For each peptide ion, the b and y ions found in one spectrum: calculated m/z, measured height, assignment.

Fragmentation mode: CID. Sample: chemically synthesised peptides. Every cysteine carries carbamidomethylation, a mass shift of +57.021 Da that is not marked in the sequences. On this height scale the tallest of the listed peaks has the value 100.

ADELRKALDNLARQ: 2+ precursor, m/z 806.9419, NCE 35
- (303.178 1) "y2"
- (316.114 1) "b3"
- (374.215 1) "y3"
- (415.230 1) "y7++"
- (429.198 1) "b4"
- (449.261 1) "b8++"
- (487.299 1) "y4"
- (514.796 1) "y9++"
- (585.299 9) "b5"
- (592.847 2) "y10++"
- (601.342 54) "y5"
- (620.338 1) "b11++"
- (649.389 29) "y11++"
- (655.857 1) "b12++"
- (713.910 100) "y12++"
- (716.369 5) "y6"
- (733.907 32) "b13++"
- (771.423 1) "y13++"
- (784.431 7) "b7"
- (829.453 3) "y7"
- (897.515 2) "b8"
- (900.490 8) "y8"
- (1012.542 49) "b9"
- (1028.585 9) "y9"
- (1126.585 1) "b10"
- (1184.686 1) "y10"
- (1239.669 1) "b11"
- (1297.770 1) "y11"
- (1310.706 1) "b12"
- (1466.807 1) "b13"

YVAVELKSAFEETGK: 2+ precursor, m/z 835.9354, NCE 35
- (263.139 9) "b2"
- (305.182 10) "y3"
- (334.176 18) "b3"
- (391.190 1) "y7++"
- (402.237 1) "b7++"
- (433.245 6) "b4"
- (434.225 9) "y4"
- (481.271 1) "b9++"
- (498.753 1) "y9++"
- (555.295 5) "y10++"
- (562.287 10) "b5"
- (563.267 12) "y5"
- (619.817 4) "y11++"
- (669.351 26) "y12++"
- (675.371 21) "b6"
- (704.870 92) "y13++"
- (710.336 21) "y6"
- (734.372 5) "b13++"
- (754.404 12) "y14++"
- (781.373 39) "y7"
- (803.466 21) "b7"
- (868.405 100) "y8"
- (890.498 12) "b8"
- (961.535 6) "b9"
- (996.500 61) "y9"
- (1108.604 8) "b10"
- (1109.584 51) "y10"
- (1237.646 10) "b11"
- (1238.626 60) "y11"
- (1337.695 10) "y12"
- (1366.689 10) "b12"
- (1408.732 15) "y13"
- (1467.737 6) "b13"
- (1507.800 1) "y14"
- (1524.758 2) "b14"

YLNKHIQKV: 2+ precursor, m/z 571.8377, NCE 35
- (244.166 1) "y4++"
- (246.181 13) "y2"
- (277.155 7) "b2"
- (312.695 1) "y5++"
- (374.240 7) "y3"
- (385.221 1) "b6++"
- (391.198 5) "b3"
- (433.764 18) "y7++"
- (449.251 6) "b7++"
- (487.324 9) "y4"
- (490.306 7) "y8++"
- (513.298 100) "b8++"
- (519.293 8) "b4"
- (624.383 30) "y5"
- (656.352 2) "b5"
- (752.478 8) "y6"
- (769.436 21) "b6"
- (866.521 14) "y7"
- (897.494 27) "b7"
- (979.605 1) "y8"

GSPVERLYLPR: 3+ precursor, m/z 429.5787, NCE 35
- (145.061 5) "b2"
- (175.119 2) "y1"
- (242.114 1) "b3"
- (272.172 1) "y2"
- (274.663 1) "y4++"
- (313.666 1) "b6++"
- (331.205 1) "y5++"
- (341.182 1) "b4"
- (370.208 5) "b7++"
- (385.256 4) "y3"
- (409.256 2) "y6++"
- (451.740 4) "b8++"
- (470.225 1) "b5"
- (473.777 5) "y7++"
- (508.282 1) "b9++"
- (523.311 9) "y8++"
- (548.319 4) "y4"
- (571.838 100) "y9++"
- (615.354 1) "y10++"
- (626.326 1) "b6"
- (661.403 1) "y5"
- (739.410 1) "b7"
- (1045.615 1) "y8"

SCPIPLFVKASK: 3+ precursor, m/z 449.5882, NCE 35
- (147.113 1) "y1"
- (217.142 1) "y4++"
- (234.145 1) "y2"
- (248.070 14) "b2"
- (266.676 1) "y5++"
- (305.182 1) "y3"
- (340.211 1) "y6++"
- (345.123 1) "b3"
- (396.753 1) "y7++"
- (433.277 1) "y4"
- (445.279 1) "y8++"
- (458.207 1) "b4"
- (501.821 1) "y9++"
- (532.345 1) "y5"
- (550.347 100) "y10++"
- (555.260 1) "b5"
- (557.310 1) "b10++"
- (600.826 1) "b11++"
- (630.363 1) "y11++"
- (668.344 1) "b6"
- (679.414 1) "y6"
- (792.498 1) "y7"
- (815.412 1) "b7"
- (889.551 4) "y8"
- (914.480 1) "b8"
- (1002.635 1) "y9"

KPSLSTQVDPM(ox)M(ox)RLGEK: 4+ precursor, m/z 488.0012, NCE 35
- (147.113 2) "y1"
- (157.097 2) "b3++"
- (167.092 1) "y3++"
- (201.459 4) "y5+++"
- (223.634 1) "y4++"
- (226.155 3) "b2"
- (250.471 2) "y6+++"
- (257.155 2) "b5++"
- (276.155 3) "y2"
- (299.482 3) "y7+++"
- (301.685 2) "y5++"
- (307.679 3) "b6++"
- (313.187 2) "b3"
- (331.833 4) "y8+++"
- (333.177 2) "y3"
- (370.176 8) "y9+++"
- (371.708 17) "b7++"
- (375.202 4) "y6++"
- (403.199 44) "y10+++"
- (421.243 15) "b8++"
- (426.271 12) "b4"
- (445.885 16) "y11+++"
- (446.261 16) "y4"
- (497.246 36) "y8++"
- (501.915 1) "b13+++"
- (508.578 2) "y13+++"
- (513.303 7) "b5"
- (527.282 3) "b10++"
- (539.609 2) "b14+++"
- (546.273 4) "y14+++"
- (554.760 64) "y9++"
- (558.617 5) "b15+++"
- (575.283 4) "y15+++"
- (600.800 3) "b11++"
- (601.631 3) "b16+++"
- (602.362 4) "y5"
- (604.294 100) "y10++"
- (614.351 12) "b6"
- (668.323 33) "y11++"
- (674.318 3) "b12++"
- (718.847 3) "y12++"
- (742.409 9) "b7"
- (749.397 4) "y6"
- (752.368 1) "b13++"
- (762.363 1) "y13++"
- (808.910 1) "b14++"
- (818.905 1) "y14++"
- (837.421 1) "b15++"
- (841.478 1) "b8"
- (862.421 1) "y15++"
- (896.433 1) "y7"
- (901.942 1) "b16++"
- (956.505 1) "b9"
- (993.486 1) "y8"
- (1053.557 1) "b10"

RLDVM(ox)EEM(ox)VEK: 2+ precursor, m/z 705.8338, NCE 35
- (270.192 12) "b2"
- (276.155 28) "y2"
- (316.165 1) "b5++"
- (326.155 1) "y5++"
- (375.224 16) "y3"
- (380.687 2) "b6++"
- (385.219 97) "b3"
- (445.208 4) "b7++"
- (464.194 1) "y7++"
- (484.288 27) "b4"
- (513.728 3) "y8++"
- (518.726 36) "b8++"
- (522.259 51) "y4"
- (571.241 1) "y9++"
- (627.783 2) "y10++"
- (631.323 53) "b5"
- (632.781 10) "b10++"
- (651.302 51) "y5"
- (760.366 65) "b6"
- (780.344 11) "y6"
- (889.408 86) "b7"
- (927.380 9) "y7"
- (1026.448 78) "y8"
- (1036.444 56) "b8"
- (1135.512 69) "b9"
- (1141.475 9) "y9"
- (1254.559 6) "y10"
- (1264.555 100) "b10"

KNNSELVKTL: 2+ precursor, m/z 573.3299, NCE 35
- (233.150 23) "y2"
- (243.145 2) "b2"
- (357.188 2) "b3"
- (361.245 27) "y3"
- (393.211 1) "b7++"
- (395.239 1) "y7++"
- (444.220 2) "b4"
- (452.261 1) "y8++"
- (457.259 4) "b8++"
- (460.313 7) "y4"
- (507.783 66) "b9++"
- (686.347 14) "b6"
- (702.440 3) "y6"
- (785.415 93) "b7"
- (789.472 3) "y7"
- (903.515 5) "y8"
- (913.510 100) "b8"
- (1014.558 2) "b9"
- (1017.557 30) "y9"

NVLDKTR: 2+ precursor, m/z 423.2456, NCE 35
- (175.119 2) "y1"
- (214.119 20) "b2"
- (260.148 1) "y4++"
- (276.167 5) "y2"
- (316.690 16) "y5++"
- (327.203 9) "b3"
- (336.190 1) "b6++"
- (366.224 12) "y6++"
- (404.262 17) "y3"
- (442.230 5) "b4"
- (519.289 28) "y4"
- (570.325 1) "b5"
- (632.373 100) "y5"
- (671.372 1) "b6"
- (731.441 1) "y6"

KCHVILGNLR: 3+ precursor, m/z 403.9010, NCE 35
- (175.119 4) "y1"
- (201.627 1) "y3++"
- (230.137 1) "y4++"
- (263.134 9) "b4++"
- (286.679 12) "y5++"
- (288.203 2) "y2"
- (289.133 1) "b2"
- (319.676 73) "b5++"
- (343.221 10) "y6++"
- (376.218 55) "b6++"
- (392.756 10) "y7++"
- (402.246 1) "y3"
- (426.192 16) "b3"
- (459.267 66) "y4"
- (461.285 3) "y8++"
- (461.750 3) "b8++"
- (518.292 1) "b9++"
- (525.260 35) "b4"
- (541.300 10) "y9++"
- (572.352 100) "y5"
- (638.344 12) "b5"
- (685.436 8) "y6"
- (751.428 1) "b6"
- (784.504 1) "y7"
- (921.563 1) "y8"
- (922.493 1) "b8"

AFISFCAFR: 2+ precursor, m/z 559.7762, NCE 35
- (175.119 3) "y1"
- (219.113 30) "b2"
- (277.131 1) "y4++"
- (322.187 14) "y2"
- (332.197 20) "b3"
- (350.665 2) "y5++"
- (393.224 10) "y3"
- (394.181 2) "y6++"
- (419.229 15) "b4"
- (450.723 42) "y7++"
- (524.258 6) "y8++"
- (553.255 25) "y4"
- (566.297 1) "b5"
- (700.324 35) "y5"
- (726.328 4) "b6"
- (787.356 100) "y6"
- (797.365 8) "b7"
- (900.440 55) "y7"
- (944.433 6) "b8"
- (1047.508 1) "y8"

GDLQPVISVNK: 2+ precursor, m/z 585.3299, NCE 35
- (173.056 1) "b2"
- (261.156 2) "y2"
- (286.140 11) "b3"
- (330.208 1) "y6++"
- (360.224 1) "y3"
- (378.734 1) "y7++"
- (414.198 20) "b4"
- (442.764 4) "y8++"
- (447.256 25) "y4"
- (499.306 5) "y9++"
- (511.251 1) "b5"
- (556.819 1) "y10++"
- (560.340 5) "y5"
- (610.320 3) "b6"
- (659.409 1) "y6"
- (723.404 23) "b7"
- (756.461 100) "y7"
- (810.436 2) "b8"
- (884.520 6) "y8"
- (909.504 3) "b9"
- (997.604 1) "y9"
- (1023.547 2) "b10"

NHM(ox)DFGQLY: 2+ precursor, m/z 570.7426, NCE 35
- (182.081 9) "y1"
- (252.109 1) "b2"
- (295.165 18) "y2"
- (331.124 1) "b5++"
- (359.634 1) "b6++"
- (399.145 1) "b3"
- (423.664 10) "b7++"
- (480.206 100) "b8++"
- (480.245 100) "y4"
- (514.171 2) "b4"
- (627.314 1) "y5"
- (661.240 9) "b5"
- (718.261 3) "b6"
- (742.341 1) "y6"
- (846.320 39) "b7"
- (889.376 1) "y7"
- (959.404 23) "b8"
- (1026.435 1) "y8"